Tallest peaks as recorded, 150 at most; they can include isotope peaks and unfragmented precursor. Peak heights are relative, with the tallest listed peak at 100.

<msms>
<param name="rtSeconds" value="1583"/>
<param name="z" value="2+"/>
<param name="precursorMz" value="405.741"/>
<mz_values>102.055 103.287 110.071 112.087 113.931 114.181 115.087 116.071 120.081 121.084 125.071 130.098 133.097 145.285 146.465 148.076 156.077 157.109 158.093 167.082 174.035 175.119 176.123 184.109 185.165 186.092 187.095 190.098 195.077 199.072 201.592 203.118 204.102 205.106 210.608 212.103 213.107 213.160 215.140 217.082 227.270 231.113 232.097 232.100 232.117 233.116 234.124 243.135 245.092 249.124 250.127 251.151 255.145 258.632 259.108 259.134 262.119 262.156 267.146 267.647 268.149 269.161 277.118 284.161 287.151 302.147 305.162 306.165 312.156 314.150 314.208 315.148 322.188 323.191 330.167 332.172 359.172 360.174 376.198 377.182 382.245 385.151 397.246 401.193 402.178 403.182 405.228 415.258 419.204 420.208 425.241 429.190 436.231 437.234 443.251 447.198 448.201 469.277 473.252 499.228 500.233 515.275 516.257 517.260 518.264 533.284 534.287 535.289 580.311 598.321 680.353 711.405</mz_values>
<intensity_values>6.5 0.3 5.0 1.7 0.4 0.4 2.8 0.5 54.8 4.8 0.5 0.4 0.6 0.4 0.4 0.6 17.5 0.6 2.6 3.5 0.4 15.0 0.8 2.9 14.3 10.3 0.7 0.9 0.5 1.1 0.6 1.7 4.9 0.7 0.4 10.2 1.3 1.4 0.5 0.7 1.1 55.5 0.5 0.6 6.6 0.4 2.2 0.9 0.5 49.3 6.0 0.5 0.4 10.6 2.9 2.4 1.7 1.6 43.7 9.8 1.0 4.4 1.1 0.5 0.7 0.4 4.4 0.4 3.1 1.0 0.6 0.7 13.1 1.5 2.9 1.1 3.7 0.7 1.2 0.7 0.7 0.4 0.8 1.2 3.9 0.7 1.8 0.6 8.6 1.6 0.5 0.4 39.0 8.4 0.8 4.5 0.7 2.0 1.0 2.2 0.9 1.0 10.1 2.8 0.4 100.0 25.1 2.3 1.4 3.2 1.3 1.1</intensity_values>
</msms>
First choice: VIESLIH (confidence 75%)
Peak assignments: 102.055 is immonium E | 110.071 is immonium H | 156.077 is y1 | 185.165 is a2 | 213.160 is b2 | 251.151 is y2-H2O | 269.161 is y2 | 314.208 is a3 | 382.245 is y3 | 469.277 is y4 | 580.311 is y5-H2O | 598.321 is y5 | 711.405 is y6

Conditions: The protein sample was treated with trypsin for digestion. These are HCD spectra.